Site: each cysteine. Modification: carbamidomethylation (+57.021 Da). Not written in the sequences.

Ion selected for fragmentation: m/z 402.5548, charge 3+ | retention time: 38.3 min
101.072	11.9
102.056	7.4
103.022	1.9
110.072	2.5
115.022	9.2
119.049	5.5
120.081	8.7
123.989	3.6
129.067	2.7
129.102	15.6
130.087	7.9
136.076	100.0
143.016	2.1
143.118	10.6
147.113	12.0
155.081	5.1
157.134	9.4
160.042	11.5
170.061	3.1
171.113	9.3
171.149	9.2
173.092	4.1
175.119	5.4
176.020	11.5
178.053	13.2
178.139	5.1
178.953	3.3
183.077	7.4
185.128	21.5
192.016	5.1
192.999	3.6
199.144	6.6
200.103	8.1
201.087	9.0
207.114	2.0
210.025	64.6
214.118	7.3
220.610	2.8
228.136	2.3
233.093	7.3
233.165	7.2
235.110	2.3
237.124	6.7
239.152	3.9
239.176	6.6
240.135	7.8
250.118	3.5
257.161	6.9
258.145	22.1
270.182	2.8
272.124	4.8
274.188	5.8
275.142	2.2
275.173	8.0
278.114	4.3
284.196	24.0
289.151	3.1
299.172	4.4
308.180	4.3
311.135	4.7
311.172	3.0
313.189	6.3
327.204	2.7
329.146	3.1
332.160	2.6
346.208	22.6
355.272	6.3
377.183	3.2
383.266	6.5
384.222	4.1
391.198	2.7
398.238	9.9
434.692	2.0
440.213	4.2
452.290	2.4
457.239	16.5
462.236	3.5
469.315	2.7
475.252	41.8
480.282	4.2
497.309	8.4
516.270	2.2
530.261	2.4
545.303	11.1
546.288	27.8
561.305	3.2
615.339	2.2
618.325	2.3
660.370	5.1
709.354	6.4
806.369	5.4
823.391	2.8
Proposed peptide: IAVVNYAEAQK
Certainty: very strong, 99%
Molecular formula: C54H88N14O17; Calculated monoisotopic mass: 1204.6452 Da; Share of listed intensity explained: 64%; Bonds covered: 9 of 10; Order not fixed by the main ion series: I1-A2
Explained peaks: 101.072 immonium Q, 102.056 immonium E, 129.102 y1-18, 130.087 y1-17, 136.076 immonium Y, 143.118 int AV-28, 147.113 y1, 157.134 a2, 171.113 int AV, 171.149 int VV-28, 173.092 int AE-28, 183.077 int AE-18, 185.128 b2, 199.144 int VV, 200.103 int AQ, 201.087 int AE, 207.114 int YA-28, 214.118 int VN, 235.110 int YA, 250.118 int NY-28, 257.161 y2-18, 258.145 y2-17, 270.182 int AVV, 272.124 int AEA, 275.173 y2, 278.114 int NY, 284.196 b3, 311.135 int EAQ-18, 313.189 int VVN, 329.146 int EAQ, 346.208 y3, 355.272 a4, 377.183 int VNY, 383.266 b4, 384.222 int AVVN, 457.239 y4-18, 469.315 a5, 475.252 y4, 480.282 b5-17, 497.309 b5, 546.288 y5, 660.370 b6, 709.354 y6, 806.369 y7-17, 823.391 y7

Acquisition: The protein sample was treated with trypsin for digestion. Fragmentation was carried out by HCD, with Q Exactive as the instrument.